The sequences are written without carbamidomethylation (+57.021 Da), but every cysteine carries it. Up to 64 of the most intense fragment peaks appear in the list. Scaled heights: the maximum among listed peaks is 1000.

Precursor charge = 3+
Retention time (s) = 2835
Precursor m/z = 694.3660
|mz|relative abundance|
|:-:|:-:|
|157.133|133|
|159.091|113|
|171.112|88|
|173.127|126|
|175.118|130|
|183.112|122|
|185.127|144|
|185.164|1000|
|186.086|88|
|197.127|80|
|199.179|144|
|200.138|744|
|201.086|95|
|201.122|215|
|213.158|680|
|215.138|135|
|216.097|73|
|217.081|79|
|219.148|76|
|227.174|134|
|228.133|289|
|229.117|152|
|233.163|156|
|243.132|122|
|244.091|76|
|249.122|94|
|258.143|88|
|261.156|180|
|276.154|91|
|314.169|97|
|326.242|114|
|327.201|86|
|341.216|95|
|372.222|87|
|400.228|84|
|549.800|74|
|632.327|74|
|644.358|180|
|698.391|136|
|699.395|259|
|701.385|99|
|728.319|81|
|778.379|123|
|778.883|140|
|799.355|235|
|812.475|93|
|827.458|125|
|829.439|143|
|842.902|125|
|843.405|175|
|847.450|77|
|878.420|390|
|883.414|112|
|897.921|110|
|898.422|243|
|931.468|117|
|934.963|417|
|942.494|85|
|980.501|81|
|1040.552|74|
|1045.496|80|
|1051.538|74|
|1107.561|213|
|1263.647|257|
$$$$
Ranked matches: {"VIIAEYEGVGDKYPLSAEK": "90%"}
Chemical formula: C95H149N21O31 | Calculated mass: 2080.0728 Da | Precursor mass error: +1.6 ppm | Matched intensity: 39% | Backbone bonds with an ion: 8 of 18 | Precursor neutral mass: 2080.076 Da
What each peak is:
185.164,a2
213.158,b2
258.143,y2-H2O
276.154,y2
314.169,y6-NH3 2+
326.242,b3
632.327,y12 2+
644.358,y6
778.379,y14 2+
778.883,y14 2+ isotope
842.902,y15 2+
843.405,y15 2+ isotope
878.420,y16 2+
934.963,y17 2+
1107.561,y10
1263.647,y12

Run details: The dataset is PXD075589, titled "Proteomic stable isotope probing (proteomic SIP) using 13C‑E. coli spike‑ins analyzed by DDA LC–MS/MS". Sample details: organism: mouse gut microbiome with Escherichia coli spike-in; material: feces peptides spiked with E. coli peptides; treatment: 13C-labeled E. coli peptide spike-in; dose: 50 atom% 13C. The digesting enzyme was trypsin. Acquisition details: instrument Orbitrap Fusion, fragmentation HCD.